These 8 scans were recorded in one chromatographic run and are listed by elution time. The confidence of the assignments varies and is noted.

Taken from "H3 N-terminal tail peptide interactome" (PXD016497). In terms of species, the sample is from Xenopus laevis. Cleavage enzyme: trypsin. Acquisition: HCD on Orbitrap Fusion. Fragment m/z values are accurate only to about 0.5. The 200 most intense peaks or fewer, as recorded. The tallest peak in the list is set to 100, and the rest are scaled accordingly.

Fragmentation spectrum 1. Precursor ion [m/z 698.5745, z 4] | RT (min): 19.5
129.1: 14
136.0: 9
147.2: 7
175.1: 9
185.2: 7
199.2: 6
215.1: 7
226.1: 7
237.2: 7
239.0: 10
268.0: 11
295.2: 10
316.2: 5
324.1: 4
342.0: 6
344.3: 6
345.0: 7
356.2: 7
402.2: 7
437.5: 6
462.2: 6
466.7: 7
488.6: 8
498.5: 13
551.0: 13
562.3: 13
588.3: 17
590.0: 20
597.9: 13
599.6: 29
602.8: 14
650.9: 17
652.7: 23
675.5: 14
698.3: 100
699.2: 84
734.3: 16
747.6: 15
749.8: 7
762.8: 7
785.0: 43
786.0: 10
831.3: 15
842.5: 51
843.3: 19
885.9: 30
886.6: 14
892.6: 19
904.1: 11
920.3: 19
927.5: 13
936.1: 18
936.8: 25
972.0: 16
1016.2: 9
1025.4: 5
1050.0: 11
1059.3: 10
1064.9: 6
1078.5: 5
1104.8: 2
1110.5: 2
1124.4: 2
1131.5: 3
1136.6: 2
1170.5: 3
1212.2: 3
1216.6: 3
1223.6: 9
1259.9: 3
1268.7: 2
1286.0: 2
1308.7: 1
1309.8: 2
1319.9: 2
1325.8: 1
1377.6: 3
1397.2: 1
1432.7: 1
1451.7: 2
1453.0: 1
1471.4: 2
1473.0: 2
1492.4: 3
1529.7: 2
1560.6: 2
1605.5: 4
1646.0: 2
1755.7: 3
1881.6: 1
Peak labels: 175.1 y1, 324.1 y5^2, 402.2 y6^2, 466.7 y7^2, 588.3 y9^2, 652.7 y10^2, 734.3 y11^2, 785.0 y12^2, 842.5 y13^2, 885.9 y14^2, 936.8 y15^2, 972.0 y16^2, 1059.3 y18^2, 562.3 b4, 675.5 b5, 920.3 b8, 1223.6 b11, 927.5 y15-18^2, 1050.0 y18-18^2, 831.3 b7-18, 136.0 immonium Y
Rank 1: YREILSSATSDTYENQ[+0.9840]EREQSQR (0.60) or YREILSSATSDTYEN[+0.9840]QEREQSQR (0.35)
The peaks do not settle the modification site.

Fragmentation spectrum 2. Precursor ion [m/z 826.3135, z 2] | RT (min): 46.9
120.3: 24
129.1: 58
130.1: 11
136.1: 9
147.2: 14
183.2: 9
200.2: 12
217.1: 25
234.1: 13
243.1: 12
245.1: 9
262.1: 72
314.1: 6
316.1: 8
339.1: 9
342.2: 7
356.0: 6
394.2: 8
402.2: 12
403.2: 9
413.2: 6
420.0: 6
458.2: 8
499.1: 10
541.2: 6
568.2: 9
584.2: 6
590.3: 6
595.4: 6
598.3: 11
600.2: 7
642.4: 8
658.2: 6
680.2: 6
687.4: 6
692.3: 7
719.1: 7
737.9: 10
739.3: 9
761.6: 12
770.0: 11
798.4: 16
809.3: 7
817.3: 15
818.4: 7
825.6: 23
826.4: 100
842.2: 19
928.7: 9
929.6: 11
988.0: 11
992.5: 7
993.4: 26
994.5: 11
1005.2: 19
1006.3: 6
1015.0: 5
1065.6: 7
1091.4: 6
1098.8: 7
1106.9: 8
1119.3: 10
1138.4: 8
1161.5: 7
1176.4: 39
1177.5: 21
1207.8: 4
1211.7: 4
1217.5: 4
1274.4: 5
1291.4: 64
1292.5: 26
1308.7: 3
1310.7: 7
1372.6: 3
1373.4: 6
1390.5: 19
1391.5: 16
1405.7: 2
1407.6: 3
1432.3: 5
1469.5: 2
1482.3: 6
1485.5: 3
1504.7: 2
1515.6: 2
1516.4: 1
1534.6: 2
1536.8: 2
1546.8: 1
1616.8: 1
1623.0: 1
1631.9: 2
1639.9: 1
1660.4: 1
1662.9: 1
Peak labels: 147.2 y1, 739.3 y7, 842.2 y8, 1005.2 y9, 1119.3 y10, 1176.4 y11, 1291.4 y12, 1504.7 y14, 262.1 b2, 1161.5 b10, 129.1 y1-18, 314.1 y3-17, 1274.4 y12-17, 1372.6 y13-18, 1373.4 y13-17, 245.1 b2-17, 458.2 b4-18, 234.1 a2, 1390.5 y13 or b13-18, 817.3 parent-18^2, 136.1 immonium Y, 1006.3 y9 iso1, 1177.5 y11 iso1, 1292.5 y12 iso1
Rank 1: FNVDGNYCM[+15.9949]TCGSD[-18.0106]K (0.90)

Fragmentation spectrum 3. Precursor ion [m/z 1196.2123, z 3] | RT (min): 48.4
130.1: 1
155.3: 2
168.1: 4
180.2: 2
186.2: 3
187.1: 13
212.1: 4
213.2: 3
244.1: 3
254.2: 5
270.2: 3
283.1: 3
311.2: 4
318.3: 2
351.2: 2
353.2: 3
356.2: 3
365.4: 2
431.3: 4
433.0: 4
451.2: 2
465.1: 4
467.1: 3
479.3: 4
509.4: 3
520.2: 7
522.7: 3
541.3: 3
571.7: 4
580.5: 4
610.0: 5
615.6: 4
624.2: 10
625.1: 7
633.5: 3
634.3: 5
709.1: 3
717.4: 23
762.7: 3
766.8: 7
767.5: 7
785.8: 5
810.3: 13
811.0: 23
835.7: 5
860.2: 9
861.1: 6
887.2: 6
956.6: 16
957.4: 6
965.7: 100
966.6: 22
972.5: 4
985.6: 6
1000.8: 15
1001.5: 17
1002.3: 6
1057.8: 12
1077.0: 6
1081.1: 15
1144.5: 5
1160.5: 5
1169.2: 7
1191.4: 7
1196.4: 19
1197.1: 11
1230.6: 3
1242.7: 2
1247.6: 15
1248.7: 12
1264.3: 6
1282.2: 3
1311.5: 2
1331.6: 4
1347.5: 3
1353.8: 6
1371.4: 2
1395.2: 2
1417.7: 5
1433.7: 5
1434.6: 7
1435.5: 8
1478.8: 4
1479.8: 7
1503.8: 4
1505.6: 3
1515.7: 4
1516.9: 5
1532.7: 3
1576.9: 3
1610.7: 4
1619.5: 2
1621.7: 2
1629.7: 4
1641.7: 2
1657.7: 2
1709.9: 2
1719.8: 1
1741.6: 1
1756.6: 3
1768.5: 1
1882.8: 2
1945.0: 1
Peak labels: 520.2 y6, 972.5 y10, 1247.6 y13, 624.2 y13^2, 1433.7 y15, 1532.7 y16, 810.3 y17^2, 860.2 y18^2, 965.7 y20^2, 1000.8 y21^2, 1435.5 b13, 1657.7 b15, 244.1 y2-18, 1230.6 y13-17, 1515.7 y16-17, 956.6 y20-18^2, 1081.1 y32-18^3, 1144.5 b10-18, 1417.7 b13-18, 187.1 a2, 717.4 y15^2 or y8-17, 1248.7 y13 iso1
Rank 1: TLLEGEESRM[+15.9949]SGEC[+47.9847]APNVSVSVSTSHTTISGGGSR (0.85)

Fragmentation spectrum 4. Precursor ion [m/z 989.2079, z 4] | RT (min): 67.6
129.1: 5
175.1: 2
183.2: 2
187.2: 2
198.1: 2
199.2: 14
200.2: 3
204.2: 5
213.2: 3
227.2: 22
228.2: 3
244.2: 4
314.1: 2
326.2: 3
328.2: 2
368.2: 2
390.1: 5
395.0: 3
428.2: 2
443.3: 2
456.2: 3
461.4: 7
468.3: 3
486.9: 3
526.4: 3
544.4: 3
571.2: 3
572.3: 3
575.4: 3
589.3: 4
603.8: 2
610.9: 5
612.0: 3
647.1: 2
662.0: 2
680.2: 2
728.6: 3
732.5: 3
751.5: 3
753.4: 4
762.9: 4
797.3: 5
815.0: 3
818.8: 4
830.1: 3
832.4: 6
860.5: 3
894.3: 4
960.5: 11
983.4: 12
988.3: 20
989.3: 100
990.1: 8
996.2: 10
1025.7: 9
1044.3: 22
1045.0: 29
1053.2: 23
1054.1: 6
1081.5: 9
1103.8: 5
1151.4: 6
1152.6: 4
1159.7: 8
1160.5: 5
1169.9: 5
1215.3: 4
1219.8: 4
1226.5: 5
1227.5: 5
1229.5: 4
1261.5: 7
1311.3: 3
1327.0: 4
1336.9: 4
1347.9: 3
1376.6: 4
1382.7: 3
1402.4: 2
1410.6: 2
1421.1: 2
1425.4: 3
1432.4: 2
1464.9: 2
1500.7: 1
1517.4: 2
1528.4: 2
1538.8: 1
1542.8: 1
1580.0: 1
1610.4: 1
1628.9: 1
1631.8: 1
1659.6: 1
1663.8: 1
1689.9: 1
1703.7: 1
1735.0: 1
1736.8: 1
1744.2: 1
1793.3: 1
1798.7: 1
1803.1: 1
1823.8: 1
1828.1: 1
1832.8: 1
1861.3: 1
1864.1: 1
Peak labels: 204.2 y2, 390.1 y4, 461.4 y5, 589.3 y6, 575.4 y10^2, 610.9 y11^2, 732.5 y13^2, 1663.8 y15, 832.4 y15^2, 960.5 y17^2, 1025.7 y18^2, 227.2 b2, 129.1 y1-18, 187.2 y2-17, 443.3 y5-18, 572.3 y6-17, 199.2 a2
Rank 1: LLISMCQGN[+0.9840]RDESQNVNMQQAEQDAQRLYQAGEGK (0.30) or LLISMCQ[+0.9840]GNRDESQNVNMQQAEQDAQRLYQAGEGK (0.25) or LLISMCQGNRDESQNVN[+0.9840]MQQAEQDAQRLYQAGEGK (0.05)
The peaks do not settle the modification site.

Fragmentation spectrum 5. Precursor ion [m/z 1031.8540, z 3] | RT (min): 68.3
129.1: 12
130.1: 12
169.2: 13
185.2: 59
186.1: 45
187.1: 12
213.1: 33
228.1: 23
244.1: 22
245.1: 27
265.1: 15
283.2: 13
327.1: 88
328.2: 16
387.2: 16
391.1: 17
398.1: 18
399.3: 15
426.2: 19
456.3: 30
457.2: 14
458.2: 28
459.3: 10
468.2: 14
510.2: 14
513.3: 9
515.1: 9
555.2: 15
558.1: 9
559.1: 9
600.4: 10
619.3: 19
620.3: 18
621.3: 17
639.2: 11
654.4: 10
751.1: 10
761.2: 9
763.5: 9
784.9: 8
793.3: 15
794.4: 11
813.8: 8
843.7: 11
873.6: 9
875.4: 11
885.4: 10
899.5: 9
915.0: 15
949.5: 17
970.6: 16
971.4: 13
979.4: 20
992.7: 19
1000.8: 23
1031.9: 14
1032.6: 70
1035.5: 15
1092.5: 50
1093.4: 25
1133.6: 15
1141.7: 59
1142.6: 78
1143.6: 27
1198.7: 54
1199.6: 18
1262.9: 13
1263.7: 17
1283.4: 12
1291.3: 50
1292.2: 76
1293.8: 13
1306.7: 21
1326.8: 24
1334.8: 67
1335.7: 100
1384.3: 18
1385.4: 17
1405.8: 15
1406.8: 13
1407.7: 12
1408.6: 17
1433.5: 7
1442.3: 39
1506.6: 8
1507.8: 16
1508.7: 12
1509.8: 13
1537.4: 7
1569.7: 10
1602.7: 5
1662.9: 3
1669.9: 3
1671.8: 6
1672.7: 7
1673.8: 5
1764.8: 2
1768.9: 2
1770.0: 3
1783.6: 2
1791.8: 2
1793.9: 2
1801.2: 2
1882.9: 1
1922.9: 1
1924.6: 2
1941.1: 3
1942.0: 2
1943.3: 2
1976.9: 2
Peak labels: 244.1 y2, 1882.9 y17, 970.6 y18^2, 1035.5 y19^2, 1141.7 y21^2, 1262.9 y23^2, 1291.3 y24^2, 1334.8 y25^2, 1384.3 y26^2, 213.1 b2, 327.1 b3, 426.2 b4, 513.3 b5, 456.3 b9^2, 1671.8 b16, 129.1 y1-18, 458.2 y4-17, 875.4 y8-17, 1669.9 y15-17, 185.2 a2, 793.3 y14^2 or y22-18^3, 1092.5 y20^2 or b21-18^2, 459.3 y4-17 iso1, 1672.7 b16 iso1
Rank 1: VLNVSGELVNEGD[-18.0106]VTYIKCSVNGVM[+15.9949]CKPK (0.15) or VLNVSGELVNE[-18.0106]GDVTYIKCSVNGVM[+15.9949]CKPK (0.15)
The peaks do not settle the modification site.

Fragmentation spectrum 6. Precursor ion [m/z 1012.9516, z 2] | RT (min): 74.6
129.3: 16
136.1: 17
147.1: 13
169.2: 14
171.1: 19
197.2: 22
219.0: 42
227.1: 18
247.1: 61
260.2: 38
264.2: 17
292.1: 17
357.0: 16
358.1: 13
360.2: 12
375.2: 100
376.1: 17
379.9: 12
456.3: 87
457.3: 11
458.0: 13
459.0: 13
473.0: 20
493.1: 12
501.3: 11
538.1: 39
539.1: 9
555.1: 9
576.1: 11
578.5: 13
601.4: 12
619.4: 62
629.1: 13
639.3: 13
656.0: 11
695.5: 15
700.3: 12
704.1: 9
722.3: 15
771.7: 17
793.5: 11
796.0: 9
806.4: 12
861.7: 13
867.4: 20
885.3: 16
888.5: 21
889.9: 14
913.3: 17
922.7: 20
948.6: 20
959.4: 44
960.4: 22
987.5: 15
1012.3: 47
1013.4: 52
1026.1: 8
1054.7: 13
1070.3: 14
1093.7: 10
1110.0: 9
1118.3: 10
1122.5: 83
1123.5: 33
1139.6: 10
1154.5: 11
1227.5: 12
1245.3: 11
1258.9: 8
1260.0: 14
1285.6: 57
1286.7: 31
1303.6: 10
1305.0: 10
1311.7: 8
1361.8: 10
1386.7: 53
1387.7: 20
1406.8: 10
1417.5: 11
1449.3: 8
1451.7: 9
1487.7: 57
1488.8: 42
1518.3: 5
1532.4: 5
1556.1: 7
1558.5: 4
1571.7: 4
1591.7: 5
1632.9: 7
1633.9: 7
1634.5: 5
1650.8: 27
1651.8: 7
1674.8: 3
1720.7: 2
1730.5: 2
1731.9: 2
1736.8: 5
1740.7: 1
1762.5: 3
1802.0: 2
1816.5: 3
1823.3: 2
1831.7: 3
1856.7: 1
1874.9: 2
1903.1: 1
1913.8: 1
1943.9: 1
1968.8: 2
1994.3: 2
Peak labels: 147.1 y1, 260.2 y2, 456.3 y4, 619.4 y5, 888.5 y8, 959.4 y9, 1122.5 y10, 1285.6 y11, 1386.7 y12, 1487.7 y13, 1650.8 y14, 889.9 y15^2, 247.1 b2, 375.2 b3, 538.1 b4, 639.3 b5, 601.4 y5-18, 1632.9 y14-18, 357.0 b3-18, 722.3 b6-18, 885.3 b7-18, 219.0 a2, 136.1 immonium Y, 376.1 b3 iso1, 457.3 y4 iso1, 539.1 b4 iso1, 960.4 y9 iso1, 1123.5 y10 iso1, 1286.7 y11 iso1, 1387.7 y12 iso1, 1488.8 y13 iso1, 1633.9 y14-18 iso1, 1651.8 y14 iso1
Rank 1: DMQYTTYYAD[-18.0106]GDYPVIK (0.45) or DMQYTTYYADGD[-18.0106]YPVIK (0.45)
The peaks do not settle the modification site.

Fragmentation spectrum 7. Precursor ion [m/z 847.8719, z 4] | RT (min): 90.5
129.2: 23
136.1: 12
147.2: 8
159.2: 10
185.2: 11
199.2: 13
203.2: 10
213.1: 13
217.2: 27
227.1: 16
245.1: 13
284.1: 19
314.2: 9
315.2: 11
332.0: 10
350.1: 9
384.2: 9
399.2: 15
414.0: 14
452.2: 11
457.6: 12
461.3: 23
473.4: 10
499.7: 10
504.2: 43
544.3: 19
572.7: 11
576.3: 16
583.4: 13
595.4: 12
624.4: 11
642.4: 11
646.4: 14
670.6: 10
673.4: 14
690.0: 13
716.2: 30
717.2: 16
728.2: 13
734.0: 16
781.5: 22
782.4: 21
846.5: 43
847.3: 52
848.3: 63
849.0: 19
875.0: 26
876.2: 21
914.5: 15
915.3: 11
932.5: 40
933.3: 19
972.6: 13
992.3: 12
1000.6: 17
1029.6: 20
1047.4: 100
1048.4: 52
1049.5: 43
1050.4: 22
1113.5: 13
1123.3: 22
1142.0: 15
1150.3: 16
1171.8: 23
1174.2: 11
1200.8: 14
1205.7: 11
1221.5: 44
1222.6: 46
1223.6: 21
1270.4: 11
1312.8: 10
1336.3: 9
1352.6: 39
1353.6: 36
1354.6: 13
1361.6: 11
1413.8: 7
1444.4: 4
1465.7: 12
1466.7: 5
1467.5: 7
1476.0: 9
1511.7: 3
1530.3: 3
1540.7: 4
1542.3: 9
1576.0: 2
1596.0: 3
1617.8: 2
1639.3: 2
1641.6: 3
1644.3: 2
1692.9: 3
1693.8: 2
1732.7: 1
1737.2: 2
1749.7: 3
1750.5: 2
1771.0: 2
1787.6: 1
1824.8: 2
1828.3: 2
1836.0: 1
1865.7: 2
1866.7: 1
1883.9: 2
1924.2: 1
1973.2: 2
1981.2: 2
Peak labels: no assignments
Rank 1: unidentified

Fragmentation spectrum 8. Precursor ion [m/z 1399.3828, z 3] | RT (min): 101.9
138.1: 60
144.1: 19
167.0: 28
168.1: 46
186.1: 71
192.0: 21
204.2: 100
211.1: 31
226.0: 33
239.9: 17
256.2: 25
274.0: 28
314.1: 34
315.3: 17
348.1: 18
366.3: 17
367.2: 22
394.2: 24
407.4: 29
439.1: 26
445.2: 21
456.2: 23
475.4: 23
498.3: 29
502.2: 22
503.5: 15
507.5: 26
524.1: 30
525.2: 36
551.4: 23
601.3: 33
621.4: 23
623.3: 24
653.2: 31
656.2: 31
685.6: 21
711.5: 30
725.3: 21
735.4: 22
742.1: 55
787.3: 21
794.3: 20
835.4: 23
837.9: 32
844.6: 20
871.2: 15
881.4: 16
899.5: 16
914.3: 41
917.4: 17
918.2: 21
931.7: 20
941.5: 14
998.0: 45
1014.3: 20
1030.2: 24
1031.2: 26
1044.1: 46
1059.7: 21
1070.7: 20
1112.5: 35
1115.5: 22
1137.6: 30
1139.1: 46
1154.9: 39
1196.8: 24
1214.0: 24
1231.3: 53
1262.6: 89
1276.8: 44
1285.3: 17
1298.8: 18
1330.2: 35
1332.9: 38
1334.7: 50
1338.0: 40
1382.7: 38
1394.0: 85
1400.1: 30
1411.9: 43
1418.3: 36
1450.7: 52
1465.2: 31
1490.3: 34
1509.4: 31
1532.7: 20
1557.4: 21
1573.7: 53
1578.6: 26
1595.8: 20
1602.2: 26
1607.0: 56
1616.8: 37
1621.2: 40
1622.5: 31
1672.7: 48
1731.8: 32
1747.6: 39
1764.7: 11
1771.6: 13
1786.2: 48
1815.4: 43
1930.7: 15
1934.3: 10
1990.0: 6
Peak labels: 502.2 y4, 1672.7 y15, 1990.0 y18, 1044.1 y19^2, 1115.5 y21^2, 1214.0 y23^2, 941.5 y27^3, 1731.8 y33^2, 314.1 b3, 524.1 b5, 621.4 b6, 1070.7 y20-18^2, 394.2 b4-17
Rank 1: QNAPIPLPVPFSLPTVPTPAAPTSEPSTTTAPEEEKPEEK selected as M+1 (0.25) or Q[+0.9840]NAPIPLPVPFSLPTVPTPAAPTSEPSTTTAPEEEKPEEK (0.15)
The extra dalton could be deamidation or an isotope peak.